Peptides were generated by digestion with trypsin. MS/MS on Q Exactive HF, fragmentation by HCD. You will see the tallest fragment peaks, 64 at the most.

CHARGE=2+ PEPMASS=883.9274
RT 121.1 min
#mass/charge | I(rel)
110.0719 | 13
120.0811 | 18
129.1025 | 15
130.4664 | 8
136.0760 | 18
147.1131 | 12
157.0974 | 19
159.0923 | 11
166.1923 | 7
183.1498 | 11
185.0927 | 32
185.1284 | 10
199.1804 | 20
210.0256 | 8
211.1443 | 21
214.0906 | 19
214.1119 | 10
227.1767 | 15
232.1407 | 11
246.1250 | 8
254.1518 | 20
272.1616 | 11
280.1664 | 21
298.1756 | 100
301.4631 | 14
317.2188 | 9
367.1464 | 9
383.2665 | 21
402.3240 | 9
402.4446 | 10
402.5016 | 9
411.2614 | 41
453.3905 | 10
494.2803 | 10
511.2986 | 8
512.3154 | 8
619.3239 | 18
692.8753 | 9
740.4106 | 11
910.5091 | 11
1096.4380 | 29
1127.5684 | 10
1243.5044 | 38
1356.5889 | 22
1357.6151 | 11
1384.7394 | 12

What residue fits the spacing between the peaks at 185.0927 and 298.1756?
Delta = 113.0829; match: leucine or isoleucine (L/I) (residue mass 113.0841).

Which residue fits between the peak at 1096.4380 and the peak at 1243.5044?
The residue mass of phenylalanine (F) is 147.0684, which matches the gap of 147.0664.

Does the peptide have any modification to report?
Yes, carbamidomethylation on C9.

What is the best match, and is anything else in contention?
SPLIIFSDC(cam)DMGNAVK
Assignment confidence: secure

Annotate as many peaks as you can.
120.0811 (imm. F) | 129.1025 (y1-18) | 147.1131 (y1) | 157.0974 (a2) | 183.1498 (int. PL-28) | 185.0927 (b2) | 199.1804 (int. LI-28) | 211.1443 (int. PL) | 227.1767 (int. LI) | 280.1664 (b3-18) | 298.1756 (b3) | 317.2188 (y3) | 383.2665 (a4) | 411.2614 (b4) | 619.3239 (y6) | 1096.4380 (y10) | 1243.5044 (y11) | 1356.5889 (y12)